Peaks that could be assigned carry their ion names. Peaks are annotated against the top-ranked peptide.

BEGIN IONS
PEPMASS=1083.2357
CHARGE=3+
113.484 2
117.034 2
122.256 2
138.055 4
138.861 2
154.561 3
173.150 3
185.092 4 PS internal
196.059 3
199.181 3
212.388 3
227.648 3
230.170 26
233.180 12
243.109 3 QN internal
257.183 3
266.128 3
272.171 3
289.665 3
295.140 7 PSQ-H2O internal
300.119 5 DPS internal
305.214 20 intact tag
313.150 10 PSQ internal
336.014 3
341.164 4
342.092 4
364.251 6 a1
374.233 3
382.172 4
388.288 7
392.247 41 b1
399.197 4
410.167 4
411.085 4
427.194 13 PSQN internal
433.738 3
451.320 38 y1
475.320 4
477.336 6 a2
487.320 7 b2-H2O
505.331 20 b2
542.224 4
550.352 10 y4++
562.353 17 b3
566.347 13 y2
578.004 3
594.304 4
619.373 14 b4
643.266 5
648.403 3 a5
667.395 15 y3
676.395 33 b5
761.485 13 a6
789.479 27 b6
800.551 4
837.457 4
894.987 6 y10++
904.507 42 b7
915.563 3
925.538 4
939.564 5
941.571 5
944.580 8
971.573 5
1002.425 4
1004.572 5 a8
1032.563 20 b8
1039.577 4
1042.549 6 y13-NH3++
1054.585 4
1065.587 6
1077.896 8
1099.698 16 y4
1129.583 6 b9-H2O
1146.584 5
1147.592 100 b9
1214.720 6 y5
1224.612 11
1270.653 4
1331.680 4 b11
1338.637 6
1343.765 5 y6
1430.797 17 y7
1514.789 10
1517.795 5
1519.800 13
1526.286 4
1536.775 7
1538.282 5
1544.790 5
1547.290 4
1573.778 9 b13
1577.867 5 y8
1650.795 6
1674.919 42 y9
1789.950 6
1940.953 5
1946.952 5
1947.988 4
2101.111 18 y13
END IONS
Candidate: (tmtpro)-SIGGGIDQDPSQNPFSEDK(tmtpro)TDK(tmtpro), 99%
PTMs: a TMTpro tag on the N-terminus, a TMTpro tag on K19 and a TMTpro tag on K22; Elemental formula: C121[13C]21H226N30[15N]6O49; Calculated monoisotopic mass: 3246.6826 Da; Precursor mass error: +0.8 ppm; Cleavages seen: 20 of 21; From protein: Tax1-binding protein 3 (Tax1bp3, Q9DBG9); Protein positions: 32-53; Species: Mus musculus; Precursor neutral mass: 3246.685 Da; Cleavage: one end was not made by the enzyme; Stretches of unproven order: P10-S11

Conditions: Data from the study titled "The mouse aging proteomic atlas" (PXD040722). Taxon: Mus musculus. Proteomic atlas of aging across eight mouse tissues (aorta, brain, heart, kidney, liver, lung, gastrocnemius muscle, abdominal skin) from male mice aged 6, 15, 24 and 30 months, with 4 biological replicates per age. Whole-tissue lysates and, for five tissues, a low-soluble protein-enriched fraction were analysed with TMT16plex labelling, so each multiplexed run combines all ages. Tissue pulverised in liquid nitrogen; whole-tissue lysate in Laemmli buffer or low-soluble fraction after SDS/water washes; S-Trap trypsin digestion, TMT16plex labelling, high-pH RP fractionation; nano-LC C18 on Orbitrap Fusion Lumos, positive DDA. The sample: strain: C57BL/6J; genotype: wild type; mixed in run: ages 6, 15, 24 and 30 months. Proteolysis was carried out with trypsin. These spectra were measured on Orbitrap Fusion Lumos.